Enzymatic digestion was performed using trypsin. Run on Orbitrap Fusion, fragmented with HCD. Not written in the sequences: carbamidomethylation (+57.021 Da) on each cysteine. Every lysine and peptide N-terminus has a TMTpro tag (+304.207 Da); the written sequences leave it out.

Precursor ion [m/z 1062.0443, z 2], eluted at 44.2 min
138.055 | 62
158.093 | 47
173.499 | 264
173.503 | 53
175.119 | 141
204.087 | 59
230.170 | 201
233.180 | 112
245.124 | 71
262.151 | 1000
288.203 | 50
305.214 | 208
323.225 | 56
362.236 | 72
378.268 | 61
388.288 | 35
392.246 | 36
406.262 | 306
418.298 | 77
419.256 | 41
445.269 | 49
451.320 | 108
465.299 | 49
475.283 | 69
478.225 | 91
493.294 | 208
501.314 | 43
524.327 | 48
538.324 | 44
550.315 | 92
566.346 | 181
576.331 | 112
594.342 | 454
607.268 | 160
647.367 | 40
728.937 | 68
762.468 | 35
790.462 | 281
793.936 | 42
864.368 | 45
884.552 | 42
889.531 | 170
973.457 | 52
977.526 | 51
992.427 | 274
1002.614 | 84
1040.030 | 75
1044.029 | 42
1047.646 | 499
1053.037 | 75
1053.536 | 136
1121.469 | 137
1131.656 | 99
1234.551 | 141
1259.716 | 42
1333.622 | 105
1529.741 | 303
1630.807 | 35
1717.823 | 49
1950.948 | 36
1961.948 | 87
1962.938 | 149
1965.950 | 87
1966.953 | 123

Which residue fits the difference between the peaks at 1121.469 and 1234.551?
The spacing comes out at 113.082. That corresponds to leucine or isoleucine (L/I), residue mass 113.084.

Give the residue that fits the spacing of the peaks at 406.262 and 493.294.
The interval measures 87.032 and matches serine (S), residue mass 87.032.

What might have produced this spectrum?
TSTPVVLEGAQEETDSR 99%

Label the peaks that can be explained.
y2 at 262.151 | b3 at 594.342 | b1 at 406.262 | y14 at 1529.741 | b5 at 790.462 | y9 at 992.427 | tag ion at 305.214 | b2 at 493.294 | a3 at 566.346 | b6 at 889.531 | y5 at 607.268 | y1 at 175.119 | y11 at 1234.551 | y10 at 1121.469 | prec-17(2+) at 1053.536 | b3-18 at 576.331 | y12 at 1333.622 | b8 at 1131.656 | y4 at 478.225 | b7 at 1002.614 | prec-18(2+) at 1053.037 | y2-17 at 245.124 | b2-18 at 475.283 | a1 at 378.268 | a2 at 465.299 | y16 at 1717.823 | y1-17 at 158.093 | y7 at 864.368 | PVVLE internal at 538.324 | b10 at 1259.716 | a5 at 762.468